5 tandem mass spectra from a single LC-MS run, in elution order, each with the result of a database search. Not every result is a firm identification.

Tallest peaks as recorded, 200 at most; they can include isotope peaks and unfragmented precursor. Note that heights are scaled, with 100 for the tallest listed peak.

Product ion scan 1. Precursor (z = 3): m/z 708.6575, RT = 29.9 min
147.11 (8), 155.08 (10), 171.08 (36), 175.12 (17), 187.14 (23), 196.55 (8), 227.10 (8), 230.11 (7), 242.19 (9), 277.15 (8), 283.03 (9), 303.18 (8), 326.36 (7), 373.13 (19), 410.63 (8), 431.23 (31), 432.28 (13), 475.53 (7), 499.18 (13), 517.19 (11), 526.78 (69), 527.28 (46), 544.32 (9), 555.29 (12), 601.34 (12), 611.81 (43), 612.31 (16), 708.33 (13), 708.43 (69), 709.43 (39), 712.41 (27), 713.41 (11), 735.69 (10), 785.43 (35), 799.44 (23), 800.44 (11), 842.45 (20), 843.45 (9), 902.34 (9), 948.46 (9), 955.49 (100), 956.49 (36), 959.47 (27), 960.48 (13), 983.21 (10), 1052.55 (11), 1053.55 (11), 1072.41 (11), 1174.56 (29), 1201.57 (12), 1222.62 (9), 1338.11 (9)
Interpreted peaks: y1 +R 175.12, y2 +Q 303.18, y4 +AG 431.23, y5 +I 544.32, y6 +G 601.34, y8 +PS 785.43, y9 +G 842.45, y10 +P[Oxidation] 955.49, y11 +P 1052.55, y11^2 526.78, y12^2 +G 555.29, y13 +P[Oxidation] 1222.62, y13^2 611.81, b6 517.19, b11 902.34, b13 +P[Oxidation]G 1072.41, b6-18 499.18, a3 230.11, GP internal 155.08, P[Oxidation]G internal 171.08, P[Oxidation]GSD internal 373.13, y11^2 iso1 527.28, y13^2 iso1 612.31, y9 iso1 843.45, y10 iso1 956.49, y11 iso1 1053.55
Matches:
* GSP[Oxidation]GSDGSP[Oxidation]GAP[Oxidation]GPP[Oxidation]GPSGIAGQR, moderate, 70%

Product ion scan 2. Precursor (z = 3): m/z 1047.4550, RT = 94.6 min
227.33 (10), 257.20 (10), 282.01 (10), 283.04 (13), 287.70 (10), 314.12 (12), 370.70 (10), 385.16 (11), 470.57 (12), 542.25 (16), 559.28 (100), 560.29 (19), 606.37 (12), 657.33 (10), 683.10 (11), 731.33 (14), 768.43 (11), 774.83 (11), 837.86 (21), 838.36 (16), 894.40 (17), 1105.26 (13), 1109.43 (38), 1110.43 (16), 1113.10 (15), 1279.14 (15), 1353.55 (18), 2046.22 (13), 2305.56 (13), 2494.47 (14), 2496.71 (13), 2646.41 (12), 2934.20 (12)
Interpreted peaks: y6 559.28, y8 +GD 731.33, y11 +SC[Carbamidomethyl]M 1109.43, y13 +MI 1353.55, b3 +C[Pyro-carbamidomethyl]GL 314.12, b4 +A 385.16, b16^2 837.86, b17^2 +I 894.40, y6-17 542.25, y6 iso1 560.29, b16^2 iso1 838.36, y11 iso1 1110.43
Matches:
* C[Pyro-carbamidomethyl]GLANPHTTHC[Carbamidomethyl]LGSGQIMISC[Carbamidomethyl]MGDPSGNGK, low, 40%

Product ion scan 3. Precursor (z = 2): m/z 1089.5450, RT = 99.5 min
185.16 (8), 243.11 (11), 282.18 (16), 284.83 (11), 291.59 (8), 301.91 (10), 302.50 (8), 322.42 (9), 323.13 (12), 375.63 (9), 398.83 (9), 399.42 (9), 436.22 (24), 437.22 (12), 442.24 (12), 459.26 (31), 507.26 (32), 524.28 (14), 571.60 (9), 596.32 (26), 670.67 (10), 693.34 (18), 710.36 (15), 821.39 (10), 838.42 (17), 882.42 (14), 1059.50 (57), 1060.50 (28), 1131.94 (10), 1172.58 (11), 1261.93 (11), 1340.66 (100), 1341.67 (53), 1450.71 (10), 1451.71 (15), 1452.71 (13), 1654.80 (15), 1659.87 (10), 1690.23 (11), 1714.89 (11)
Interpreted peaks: y4 459.26, y10 1059.50, y11 +L 1172.58, y13 +PA 1340.66, y15 +WQ 1654.80, b2 +QN 243.11, b5 +PLA 524.28, b6 +W 710.36, b7 +Q 838.42, y14-18 1450.71, y14-17 1451.71, b3-17 323.13, b4-17 436.22, b5-17 507.26, b6-17 693.34, b7-17 821.39, PLA internal 282.18, PLAWQ internal 596.32, b4-17 iso1 437.22, y10 iso1 1060.50, y13 iso1 1341.67, y14-17 iso1 1452.71
Matches:
* QNPLAWQPALPETSGEPSQK, high, 90%
Mass error: +0.1 ppm
Organism: Sparus aurata

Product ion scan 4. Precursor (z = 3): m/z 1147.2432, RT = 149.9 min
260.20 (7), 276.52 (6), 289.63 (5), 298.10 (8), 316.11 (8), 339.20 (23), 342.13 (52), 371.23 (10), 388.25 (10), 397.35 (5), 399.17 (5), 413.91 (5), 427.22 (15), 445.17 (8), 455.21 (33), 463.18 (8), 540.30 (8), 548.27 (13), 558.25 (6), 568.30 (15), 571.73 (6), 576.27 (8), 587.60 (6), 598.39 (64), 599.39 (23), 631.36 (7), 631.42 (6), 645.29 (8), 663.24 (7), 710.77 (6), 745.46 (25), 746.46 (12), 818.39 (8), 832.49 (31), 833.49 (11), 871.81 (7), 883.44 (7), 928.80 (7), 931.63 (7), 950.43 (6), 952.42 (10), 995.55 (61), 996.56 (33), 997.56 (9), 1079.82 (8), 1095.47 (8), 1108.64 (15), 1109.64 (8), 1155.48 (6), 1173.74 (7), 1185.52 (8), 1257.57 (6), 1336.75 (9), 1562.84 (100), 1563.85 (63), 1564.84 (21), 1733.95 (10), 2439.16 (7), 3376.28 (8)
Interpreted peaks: y2 +IK 260.20, y3 +Q 388.25, y5 +PI 598.39, y6 +F 745.46, y7 +S 832.49, y8 +Y 995.55, y9 +I 1108.64, y11 +DL 1336.75, y13 +PE 1562.84, b3 +EGE 316.11, b4 +F 463.18, b5 +I 576.27, y3-17 371.23, b3-18 298.10, b4-18 445.17, b5-18 558.25, b6-18 645.29, a5 548.27, PIQ internal 339.20, PED internal 342.13, IPED internal 455.21, PEDLI internal 568.30, y5 iso1 599.39, y6 iso1 746.46, y7 iso1 833.49, y8 iso1 996.56, y8 iso2 997.56, y9 iso1 1109.64, y13 iso1 1563.85, y13 iso2 1564.84
Matches:
* EGEFISM[Oxidation]GVYAAGNTYGIPEDLIYSFPIQIK via the M+1 peak, moderate, 80%
* EGEFISMGVYAAGNTYGIP[Oxidation]EDLIYSFPIQIK via the M+1 peak, very low, 5%
The peaks do not settle the modification site.
Organism: Sparus aurata

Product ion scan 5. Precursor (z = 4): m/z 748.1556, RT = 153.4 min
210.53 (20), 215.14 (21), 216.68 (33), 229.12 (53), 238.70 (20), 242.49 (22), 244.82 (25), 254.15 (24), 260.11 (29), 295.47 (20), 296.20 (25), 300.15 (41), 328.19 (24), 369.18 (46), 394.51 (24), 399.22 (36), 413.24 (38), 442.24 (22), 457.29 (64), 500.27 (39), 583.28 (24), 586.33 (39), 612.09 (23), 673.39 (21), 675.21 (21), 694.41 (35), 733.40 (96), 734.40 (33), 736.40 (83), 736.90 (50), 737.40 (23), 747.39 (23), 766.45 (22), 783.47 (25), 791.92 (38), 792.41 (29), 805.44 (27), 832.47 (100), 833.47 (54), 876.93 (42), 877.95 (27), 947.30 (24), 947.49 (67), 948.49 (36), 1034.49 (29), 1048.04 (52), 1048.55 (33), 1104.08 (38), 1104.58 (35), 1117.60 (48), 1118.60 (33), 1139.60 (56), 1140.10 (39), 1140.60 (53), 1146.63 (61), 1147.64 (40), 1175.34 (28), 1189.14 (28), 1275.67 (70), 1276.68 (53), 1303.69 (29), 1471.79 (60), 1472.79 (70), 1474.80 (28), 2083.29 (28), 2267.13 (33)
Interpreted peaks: y4 457.29, y5 +E 586.33, y6 +F 733.40, y7 +V 832.47, y8 +D 947.49, y10 +GL 1117.60, y12 +GT 1275.67, y14 +PV 1471.79, y14^2 736.40, y20^2 1104.08, y21^2 +A 1139.60, y22^2 +V 1189.14, b5 500.27, b8 +LVA 783.47, b11 +IVE[Cation:Na] 1146.63, y15-17^2 791.92, b3-18 296.20, b7-18 694.41, DL internal 229.12, PVG internal 254.15, MQ internal 260.11, LAD internal 300.15, DLV internal 328.19, ADLV internal 399.22, LADL internal 413.24, y6 iso1 734.40, y14^2 iso1 736.90, y14^2 iso2 737.40, y15-17^2 iso1 792.41, y7 iso1 833.47, y8 iso1 948.49, y20^2 iso1 1104.58, y10 iso1 1118.60, y21^2 iso1 1140.10, y21^2 iso2 1140.60, b11 iso1 1147.64, y12 iso1 1276.68, y14 iso1 1472.79
Matches:
* ISLADLVAIVEIMQPVGTGLDVFEGRPK plus a sodium ion in place of a proton (+21.982 Da), site not determined, low, 40%

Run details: The analysed material came from Sparus aurata. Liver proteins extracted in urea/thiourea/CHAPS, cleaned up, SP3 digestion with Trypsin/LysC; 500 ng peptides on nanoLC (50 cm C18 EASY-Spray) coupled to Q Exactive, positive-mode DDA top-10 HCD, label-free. Enzyme: trypsin. Instrument for these spectra: Q Exactive.